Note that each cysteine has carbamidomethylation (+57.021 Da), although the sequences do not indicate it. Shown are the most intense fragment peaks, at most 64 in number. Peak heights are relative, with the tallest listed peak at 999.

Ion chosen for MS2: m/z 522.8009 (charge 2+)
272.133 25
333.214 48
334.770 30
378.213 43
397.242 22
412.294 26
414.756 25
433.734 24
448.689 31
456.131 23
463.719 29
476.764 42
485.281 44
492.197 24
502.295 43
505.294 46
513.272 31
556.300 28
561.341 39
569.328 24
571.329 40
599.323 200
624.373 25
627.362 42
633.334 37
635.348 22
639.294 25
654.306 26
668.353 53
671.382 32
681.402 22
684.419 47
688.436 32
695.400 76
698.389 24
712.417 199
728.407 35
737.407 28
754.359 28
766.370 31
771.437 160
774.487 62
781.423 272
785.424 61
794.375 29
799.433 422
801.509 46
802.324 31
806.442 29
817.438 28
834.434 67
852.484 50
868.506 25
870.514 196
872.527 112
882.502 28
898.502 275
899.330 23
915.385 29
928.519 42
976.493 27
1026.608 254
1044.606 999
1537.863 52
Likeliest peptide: NRTINLSVK 0.90
Modified residues: none
Chemical formula: C44H81N15O14
Calculated mass: 1043.6087 Da
Share of listed intensity explained: 55%
Precursor neutral mass: 1043.587 Da
Order taken from the database: N1-R2, T3-I4
Marked peaks: 333.214 y_3 | 485.281 b_4 | 571.329 a_5 | 599.323 b_5 | 712.417 b_6 | 774.487 y_7 | 781.423 b_7-H2O | 799.433 b_7 | 870.514 a_8 | 898.502 b_8 | 1044.606 prec

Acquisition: The proteins had been digested by trypsin. The mass spectrometer was timsTOF Pro.